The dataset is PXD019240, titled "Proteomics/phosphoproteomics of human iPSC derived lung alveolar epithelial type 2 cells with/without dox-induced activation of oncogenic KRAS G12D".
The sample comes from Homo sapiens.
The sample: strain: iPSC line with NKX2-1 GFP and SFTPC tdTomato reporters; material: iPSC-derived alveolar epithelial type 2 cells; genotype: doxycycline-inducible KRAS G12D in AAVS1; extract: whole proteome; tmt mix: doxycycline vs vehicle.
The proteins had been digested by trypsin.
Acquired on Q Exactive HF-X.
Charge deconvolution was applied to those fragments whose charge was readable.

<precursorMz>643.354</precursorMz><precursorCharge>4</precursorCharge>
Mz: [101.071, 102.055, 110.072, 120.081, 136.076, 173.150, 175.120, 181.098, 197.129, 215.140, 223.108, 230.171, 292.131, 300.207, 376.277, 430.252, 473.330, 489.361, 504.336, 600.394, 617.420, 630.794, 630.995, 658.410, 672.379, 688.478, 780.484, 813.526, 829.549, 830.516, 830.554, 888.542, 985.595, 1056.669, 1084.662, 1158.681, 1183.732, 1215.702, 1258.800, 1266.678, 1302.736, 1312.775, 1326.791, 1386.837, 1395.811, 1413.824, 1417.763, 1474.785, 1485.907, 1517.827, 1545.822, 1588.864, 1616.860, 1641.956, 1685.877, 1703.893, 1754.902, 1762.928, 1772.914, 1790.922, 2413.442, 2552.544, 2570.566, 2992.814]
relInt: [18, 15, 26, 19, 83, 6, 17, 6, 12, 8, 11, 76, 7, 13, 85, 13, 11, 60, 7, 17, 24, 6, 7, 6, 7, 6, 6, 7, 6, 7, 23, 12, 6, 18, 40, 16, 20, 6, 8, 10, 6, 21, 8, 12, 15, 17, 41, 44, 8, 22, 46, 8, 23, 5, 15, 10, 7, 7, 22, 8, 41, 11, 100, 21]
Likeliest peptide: (tmt)-AEIEEK(tmt)GSDGAASSYQLK(tmt) (0.99)
Formula: C103[13C]12H187N24[15N]3O38
Calculated monoisotopic mass: 2569.3844 Da
Bond coverage: 14 of 17
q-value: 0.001
Protein match: Dynactin subunit 1 (DCTN1, Q14203)
Residues: 344-361
Labelled peaks: 376.28 [y1], 489.36 [y2], 617.42 [y3], 780.48 [y4], 430.25 [b2], 672.38 [b4], 1158.68 [b6], 1215.70 [b7], 1302.74 [b8], 1417.76 [b9], 1474.79 [b10], 1545.82 [b11], 1616.86 [b12], 1703.89 [b13], 1790.92 [b14], 600.39 [y3-NH3], 1685.88 [b13-H2O], 1772.91 [b14-H2O], 1517.83 [a11], 1588.86 [a12], 1762.93 [a14], 292.13 [internal YQ], 101.07 [imm. Q], 102.06 [imm. E], 136.08 [imm. Y], 230.17 [intact tag]